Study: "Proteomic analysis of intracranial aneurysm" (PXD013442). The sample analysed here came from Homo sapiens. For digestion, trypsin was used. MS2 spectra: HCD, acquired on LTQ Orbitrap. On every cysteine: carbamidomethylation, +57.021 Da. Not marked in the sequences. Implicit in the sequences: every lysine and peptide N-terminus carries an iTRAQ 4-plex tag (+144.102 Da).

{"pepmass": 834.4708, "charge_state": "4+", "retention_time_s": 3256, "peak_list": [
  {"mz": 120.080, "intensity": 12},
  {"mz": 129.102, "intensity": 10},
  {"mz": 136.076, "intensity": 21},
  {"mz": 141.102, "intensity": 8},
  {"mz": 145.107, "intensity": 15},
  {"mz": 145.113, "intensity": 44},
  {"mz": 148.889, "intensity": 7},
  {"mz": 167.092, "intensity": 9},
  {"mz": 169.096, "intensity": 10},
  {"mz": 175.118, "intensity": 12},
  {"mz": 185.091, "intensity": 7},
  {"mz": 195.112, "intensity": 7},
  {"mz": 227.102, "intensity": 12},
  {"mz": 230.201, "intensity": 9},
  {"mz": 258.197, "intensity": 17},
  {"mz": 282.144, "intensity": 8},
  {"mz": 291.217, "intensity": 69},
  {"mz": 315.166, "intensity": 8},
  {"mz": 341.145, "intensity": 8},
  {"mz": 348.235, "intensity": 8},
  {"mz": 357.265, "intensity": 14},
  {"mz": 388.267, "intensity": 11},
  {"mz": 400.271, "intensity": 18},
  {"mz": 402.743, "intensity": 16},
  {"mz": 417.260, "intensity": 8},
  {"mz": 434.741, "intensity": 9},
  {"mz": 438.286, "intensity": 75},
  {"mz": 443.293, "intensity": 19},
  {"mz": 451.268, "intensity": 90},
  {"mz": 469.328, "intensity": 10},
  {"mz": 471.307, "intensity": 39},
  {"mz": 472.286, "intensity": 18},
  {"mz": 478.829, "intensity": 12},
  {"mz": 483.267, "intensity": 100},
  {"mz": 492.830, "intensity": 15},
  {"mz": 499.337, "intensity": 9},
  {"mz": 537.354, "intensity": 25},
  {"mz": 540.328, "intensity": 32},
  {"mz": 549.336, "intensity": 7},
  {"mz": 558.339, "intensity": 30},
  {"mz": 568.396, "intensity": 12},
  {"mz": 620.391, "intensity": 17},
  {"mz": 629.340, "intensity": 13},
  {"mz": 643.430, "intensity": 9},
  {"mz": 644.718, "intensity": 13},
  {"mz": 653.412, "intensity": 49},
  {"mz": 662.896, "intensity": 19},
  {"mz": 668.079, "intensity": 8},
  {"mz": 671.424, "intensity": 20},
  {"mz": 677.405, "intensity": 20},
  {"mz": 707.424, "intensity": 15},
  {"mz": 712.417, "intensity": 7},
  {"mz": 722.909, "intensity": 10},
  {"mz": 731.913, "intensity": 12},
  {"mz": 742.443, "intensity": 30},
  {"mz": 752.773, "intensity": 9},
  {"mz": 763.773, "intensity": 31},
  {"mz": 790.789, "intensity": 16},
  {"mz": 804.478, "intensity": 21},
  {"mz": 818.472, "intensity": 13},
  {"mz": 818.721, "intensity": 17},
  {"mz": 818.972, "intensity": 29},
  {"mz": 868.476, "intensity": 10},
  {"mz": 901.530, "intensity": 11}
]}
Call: LVNSLYPDGSKPVKVPENPPSM(+15.99)VFK
Chance of being right: 0.99
Modifications: oxidation on M22
Mass error: +1.4 ppm
Explained intensity: 76%
Cleavages seen: 14 of 24
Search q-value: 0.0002
Protein match: Transgelin (TAGLN, Q01995)
Taxon: Homo sapiens
Observed mass: 3333.854 Da
Assigned peaks:
291.217 → y1 +K
438.286 → y2 +F
537.354 → y3 +V
868.476 → y6 +PSM(+15.99)
434.741 → y6++
483.267 → y7++ +P
763.773 → y17+++
258.197 → b1 +L
357.265 → b2 +V
471.307 → b3 +N
558.339 → b4 +S
671.424 → b5 +L
731.913 → b11++
677.405 → b15+++
752.773 → b17+++ +PE
790.789 → b18+++ +N
620.391 → y4-CH4SO
707.424 → y5-CH4SO
804.478 → y6-CH4SO
402.743 → y6-CH4SO++
901.530 → y7-CH4SO
451.268 → y7-CH4SO++
540.328 → b4-H2O
653.412 → b5-H2O
722.909 → b11-H2O++
230.201 → a1
643.430 → a5
818.472 → parent-CH4SO++++
185.091 → int PS
195.112 → int PP
227.102 → int PE
282.144 → int PPS
315.166 → int NSL
341.145 → int PEN
417.260 → int GSK
469.328 → int KPV
568.396 → int PVKV
629.340 → int PDGSK
120.080 → immonium F
136.076 → immonium Y
818.721 → parent-CH4SO++++ isotope
818.972 → parent-CH4SO++++ 2nd isotope